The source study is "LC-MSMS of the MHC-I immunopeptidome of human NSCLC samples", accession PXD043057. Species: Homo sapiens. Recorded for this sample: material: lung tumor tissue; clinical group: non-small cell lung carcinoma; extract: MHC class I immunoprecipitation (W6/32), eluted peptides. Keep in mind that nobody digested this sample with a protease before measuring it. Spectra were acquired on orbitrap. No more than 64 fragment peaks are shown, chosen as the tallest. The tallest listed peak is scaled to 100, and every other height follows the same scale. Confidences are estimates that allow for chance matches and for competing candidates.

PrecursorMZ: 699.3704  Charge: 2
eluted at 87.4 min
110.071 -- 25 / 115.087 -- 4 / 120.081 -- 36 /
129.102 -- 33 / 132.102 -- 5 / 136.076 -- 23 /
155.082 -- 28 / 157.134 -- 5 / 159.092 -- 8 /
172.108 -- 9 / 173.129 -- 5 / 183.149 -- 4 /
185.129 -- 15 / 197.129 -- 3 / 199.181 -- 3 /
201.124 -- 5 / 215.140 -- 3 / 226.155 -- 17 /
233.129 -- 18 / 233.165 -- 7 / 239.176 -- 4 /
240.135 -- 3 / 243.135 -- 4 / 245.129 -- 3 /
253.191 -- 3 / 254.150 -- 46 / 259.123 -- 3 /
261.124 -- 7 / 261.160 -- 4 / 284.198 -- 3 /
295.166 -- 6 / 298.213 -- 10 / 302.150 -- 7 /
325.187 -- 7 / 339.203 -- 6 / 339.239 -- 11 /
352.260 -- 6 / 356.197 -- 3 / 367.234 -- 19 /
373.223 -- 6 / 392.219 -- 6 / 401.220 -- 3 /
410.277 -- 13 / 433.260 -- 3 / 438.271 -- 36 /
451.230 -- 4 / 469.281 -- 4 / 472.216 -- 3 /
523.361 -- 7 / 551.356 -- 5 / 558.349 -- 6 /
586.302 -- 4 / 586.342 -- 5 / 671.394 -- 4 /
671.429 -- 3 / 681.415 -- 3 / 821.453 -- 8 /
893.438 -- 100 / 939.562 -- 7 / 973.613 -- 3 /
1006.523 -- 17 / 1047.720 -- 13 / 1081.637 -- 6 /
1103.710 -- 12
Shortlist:
1. FLMRVMDIPYL - very high
PTMs: none | Precursor error: +1.1 ppm | Matched intensity: 30% | Bonds covered: 5 of 10 | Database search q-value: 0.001 | Protein: Poly(A)-specific ribonuclease PARN (PARN, O95453) | Location: 423-433 | Species: Homo sapiens | Neutral mass: 1396.726 Da | Order taken from the database: F1-L2, M3-D7
Fragment annotation: y(1) = 132.102, y(2) = 295.166, y(3) = 392.219, b(2) = 261.160, b(7) = 893.438, b(8) = 1006.523, a(2) = 233.165, Imm-F = 120.081, Imm-Y = 136.076